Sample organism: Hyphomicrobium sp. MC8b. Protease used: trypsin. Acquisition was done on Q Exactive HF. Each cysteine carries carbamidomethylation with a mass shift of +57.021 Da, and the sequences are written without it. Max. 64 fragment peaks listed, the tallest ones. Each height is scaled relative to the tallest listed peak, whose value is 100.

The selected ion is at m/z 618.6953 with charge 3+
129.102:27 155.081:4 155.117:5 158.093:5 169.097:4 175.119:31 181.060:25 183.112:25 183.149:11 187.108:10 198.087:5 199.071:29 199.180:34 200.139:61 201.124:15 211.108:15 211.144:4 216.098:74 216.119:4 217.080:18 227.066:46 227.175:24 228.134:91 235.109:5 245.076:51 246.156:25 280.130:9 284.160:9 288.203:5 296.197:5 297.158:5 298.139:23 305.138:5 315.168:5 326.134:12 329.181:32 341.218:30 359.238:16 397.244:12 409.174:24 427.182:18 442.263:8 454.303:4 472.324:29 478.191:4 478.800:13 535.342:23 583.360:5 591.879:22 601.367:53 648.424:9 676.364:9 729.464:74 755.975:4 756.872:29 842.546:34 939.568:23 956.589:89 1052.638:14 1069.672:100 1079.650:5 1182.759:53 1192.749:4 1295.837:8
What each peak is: 158.093: y1-NH3+, 175.119: y1+, 183.112: internal VT-H2O, 198.087: internal TN-H2O, 199.180: internal II-CO, 200.139: internal NI-CO, 201.124: internal VT, 216.098: internal TN, 217.080: a2+, 227.066: b2-H2O+, 227.175: internal II, 228.134: internal NI, 245.076: b2+, 288.203: y2+, 297.158: internal VTN-H2O, 315.168: internal VTN, 326.134: b3-H2O+, 329.181: internal TNI, 341.218: internal NII, 359.238: y3+, 427.182: b4-H2O+, 442.263: internal TNII, 454.303: internal NIIL, 472.324: y4+, 478.800: y8++, 535.342: y9++, 583.360: y5-H2O+, 591.879: y10++, 601.367: y5+, 648.424: y11++, 729.464: y6+, 755.975: y13++, 842.546: y7+, 939.568: y8-NH3+, 956.589: y8+, 1052.638: y9-NH3+, 1069.672: y9+, 1182.759: y10+, 1295.837: y11+
Matches: {"EDVTNIILNIKEIALR": 0.99}
Modifications: none
Calculated mass: 1853.0622 Da
Bonds covered: 13 of 15
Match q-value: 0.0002
Residues the ladder does not order: E1-D2, T4-N5